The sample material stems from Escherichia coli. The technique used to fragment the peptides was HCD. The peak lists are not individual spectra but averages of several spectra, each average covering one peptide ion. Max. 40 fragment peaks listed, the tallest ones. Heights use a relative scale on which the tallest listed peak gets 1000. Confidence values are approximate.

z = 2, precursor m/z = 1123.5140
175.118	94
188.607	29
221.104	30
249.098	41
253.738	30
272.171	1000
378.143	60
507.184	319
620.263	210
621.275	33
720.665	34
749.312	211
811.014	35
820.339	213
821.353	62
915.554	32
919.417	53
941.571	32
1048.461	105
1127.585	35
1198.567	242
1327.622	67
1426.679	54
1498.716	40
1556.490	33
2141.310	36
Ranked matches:
1. Q(-17.03)HEEIEAVEPEASAEQVDPR, firm
Modifications: cyclisation to pyroglutamate on Q1
Matched intensity: 89%
Fragment ions: 175.118: y1, 221.104: a2, 249.098: b2, 272.171: y2, 378.143: b3, 507.184: b4, 620.263: b5, 621.275: b5 M+1, 749.312: b6, 820.339: b7, 821.353: b7 M+1, 919.417: b8, 1048.461: b9, 1198.567: y11, 1327.622: y12, 1426.679: y13